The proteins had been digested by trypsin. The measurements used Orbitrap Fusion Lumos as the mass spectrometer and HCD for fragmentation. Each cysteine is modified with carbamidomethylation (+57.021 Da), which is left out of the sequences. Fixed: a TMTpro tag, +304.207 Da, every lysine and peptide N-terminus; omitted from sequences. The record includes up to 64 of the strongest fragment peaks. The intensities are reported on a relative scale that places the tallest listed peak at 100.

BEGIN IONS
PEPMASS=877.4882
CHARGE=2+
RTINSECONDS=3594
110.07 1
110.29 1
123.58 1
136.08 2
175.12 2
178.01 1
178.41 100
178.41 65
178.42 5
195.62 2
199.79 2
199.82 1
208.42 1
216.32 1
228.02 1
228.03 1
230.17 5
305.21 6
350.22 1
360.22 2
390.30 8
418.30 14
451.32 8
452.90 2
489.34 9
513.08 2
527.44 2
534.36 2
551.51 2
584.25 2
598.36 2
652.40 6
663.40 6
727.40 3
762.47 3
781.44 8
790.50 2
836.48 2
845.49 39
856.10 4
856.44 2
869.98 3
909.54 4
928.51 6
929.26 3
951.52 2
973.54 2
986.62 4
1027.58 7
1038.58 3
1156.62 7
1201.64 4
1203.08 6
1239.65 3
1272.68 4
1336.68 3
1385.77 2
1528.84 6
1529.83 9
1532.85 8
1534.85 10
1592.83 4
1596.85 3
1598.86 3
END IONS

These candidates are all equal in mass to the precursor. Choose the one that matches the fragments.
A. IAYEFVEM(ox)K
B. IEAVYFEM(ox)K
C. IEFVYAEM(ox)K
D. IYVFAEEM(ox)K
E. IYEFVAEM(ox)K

IAYEFVEM(ox)K, listed as A. Counting the matched b and y ions gives 12 for A, 7 for B, 7 for C, 8 for D and 7 for E.

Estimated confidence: very high
Interpreted peaks: 451.32 (y1), 598.36 (y2), 727.40 (y3), 973.54 (y5), 1336.68 (y8), 418.30 (b1), 489.34 (b2), 652.40 (b3), 781.44 (b4), 928.51 (b5), 1027.58 (b6), 1156.62 (b7), 534.36 (y2-CH4SO), 663.40 (y3-CH4SO), 762.47 (y4-CH4SO), 909.54 (y5-CH4SO), 1038.58 (y6-CH4SO), 1201.64 (y7-CH4SO), 1272.68 (y8-CH4SO), 1239.65 (b8-CH4SO), 390.30 (a1), 845.49 (precursor-CH4SO^2+), 136.08 (imm Y), 305.21 (intact tag)